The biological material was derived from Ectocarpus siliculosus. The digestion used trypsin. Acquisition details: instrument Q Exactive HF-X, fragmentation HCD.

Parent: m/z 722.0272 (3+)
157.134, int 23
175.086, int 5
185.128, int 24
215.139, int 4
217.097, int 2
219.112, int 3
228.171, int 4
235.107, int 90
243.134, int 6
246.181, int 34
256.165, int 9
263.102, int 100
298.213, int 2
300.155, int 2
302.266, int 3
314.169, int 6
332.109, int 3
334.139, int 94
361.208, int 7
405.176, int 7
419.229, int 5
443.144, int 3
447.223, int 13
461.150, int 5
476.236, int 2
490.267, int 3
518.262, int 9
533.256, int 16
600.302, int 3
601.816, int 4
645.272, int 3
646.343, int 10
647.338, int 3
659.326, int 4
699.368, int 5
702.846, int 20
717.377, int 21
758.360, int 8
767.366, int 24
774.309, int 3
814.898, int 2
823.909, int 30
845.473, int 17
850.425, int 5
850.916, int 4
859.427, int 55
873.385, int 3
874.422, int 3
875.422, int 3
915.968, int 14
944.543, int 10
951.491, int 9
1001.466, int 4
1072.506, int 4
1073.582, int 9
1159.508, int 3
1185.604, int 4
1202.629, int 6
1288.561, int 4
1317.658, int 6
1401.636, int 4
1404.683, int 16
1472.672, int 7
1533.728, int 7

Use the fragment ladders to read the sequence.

Precursor at m/z 722.0272 and 3+, hence neutral mass 2163.060 Da.

Start at 19.018 (water plus a proton) and follow the y series from the C-terminus:
y2 246.181: +227.163 = perhaps K + V (order unknown)
y3 361.208: +115.027 = D
y4 476.236: +115.028 = D
y5 533.256: +57.020 = G
y6 646.343: +113.087 = L/I
y7 717.377: +71.034 = A
y8 845.473: +128.096 = K
y9 944.543: +99.070 = V
y10 1073.582: +129.039 = E
y11 1202.629: +129.047 = E
y12 1317.658: +115.029 = D
y13 1404.683: +87.025 = S
y14 1533.728: +129.045 = E
The whole peptide (MH+) lies 630.34 above the last y ion, matching an unassigned stretch

b series (read from the N-terminus; start 1.007, a proton):
b2 263.102: +262.095 = perhaps D + F, or M + M (order unknown)
b3 334.139: +71.037 = A
b4 447.223: +113.084 = L/I
b5 518.262: +71.039 = A

Between the cleavages of b 518.262 and y 1533.728, by the precursor mass: 113.08 = L/I

What the steps support is {262.095}ALALESDEEVKALGDD{227.163}; they leave the rest open. Read L as L or I.

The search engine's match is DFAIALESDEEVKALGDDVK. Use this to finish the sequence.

262.095 Da is DF, whose residues add up to 262.095.
227.163 Da is VK, whose residues add up to 227.163.
Whole peptide: calculated 2163.058 Da, measured 2163.060.

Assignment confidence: 99%
Interpreted peaks: 246.181: y2; 361.208: y3; 476.236: y4; 533.256: y5; 646.343: y6; 717.377: y7; 845.473: y8; 944.543: y9; 1073.582: y10; 1202.629: y11; 601.816: y11^2; 1317.658: y12; 659.326: y12^2; 1404.683: y13; 702.846: y13^2; 1533.728: y14; 767.366: y14^2; 823.909: y15^2; 859.427: y16^2; 915.968: y17^2; 951.491: y18^2; 263.102: b2; 334.139: b3; 447.223: b4; 518.262: b5; 228.171: y2-H2O; 699.368: y7-H2O; 1185.604: y11-NH3; 758.360: y14-H2O^2; 814.898: y15-H2O^2; 850.425: y16-H2O^2; 850.916: y16-NH3^2; 235.107: a2; 419.229: a4; 490.267: a5; 157.134: internal AI-CO; 185.128: internal AI; 215.139: internal LE-CO; 219.112: internal FA; 243.134: internal LE; 256.165: internal AIA; 298.213: internal IAL; 314.169: internal ALE; 332.109: internal ESD; 461.150: internal ESDE